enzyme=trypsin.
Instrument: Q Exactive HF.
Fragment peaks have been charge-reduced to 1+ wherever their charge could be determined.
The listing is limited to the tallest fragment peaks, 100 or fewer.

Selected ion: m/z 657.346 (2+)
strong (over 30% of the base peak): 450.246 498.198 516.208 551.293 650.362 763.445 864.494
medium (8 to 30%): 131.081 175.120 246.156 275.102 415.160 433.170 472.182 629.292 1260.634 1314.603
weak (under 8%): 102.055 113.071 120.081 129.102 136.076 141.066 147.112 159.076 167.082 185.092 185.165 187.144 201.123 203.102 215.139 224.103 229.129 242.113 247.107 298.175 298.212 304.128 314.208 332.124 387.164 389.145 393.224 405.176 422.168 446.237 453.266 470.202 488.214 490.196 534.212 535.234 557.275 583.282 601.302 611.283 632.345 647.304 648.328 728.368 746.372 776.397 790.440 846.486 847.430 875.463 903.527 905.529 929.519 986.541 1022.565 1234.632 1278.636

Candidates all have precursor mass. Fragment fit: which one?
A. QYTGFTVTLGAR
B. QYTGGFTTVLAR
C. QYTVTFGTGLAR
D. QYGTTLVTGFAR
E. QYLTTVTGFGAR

Candidate D. Count the b and y ions that match: 4 for A, 4 for B, 3 for C, 9 for D and 4 for E.

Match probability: 0.99
Peak assignments: y6 at 650.362; y5 at 551.293; y7 at 763.445; y8 at 864.494; y4 at 450.246; int(GT-28) at 131.081; b4-17 at 433.170; y1 at 175.120; b2-17 at 275.102; y2 at 246.156; int(TT-18) at 185.092; int(TL-28) at 187.144; int(TL) at 215.139; b3-17 at 332.124; y3 at 393.224; b6-17 at 647.304; int(GT) at 159.076; F immonium at 120.081; y8-18 at 846.486; int(GT-18) at 141.066; y6-18 at 632.345; int(TLV) at 314.208; y10 at 1022.565; int(VT) at 201.123; y2-17 at 229.129; Y immonium at 136.076; int(TT) at 203.102; b7-17 at 746.372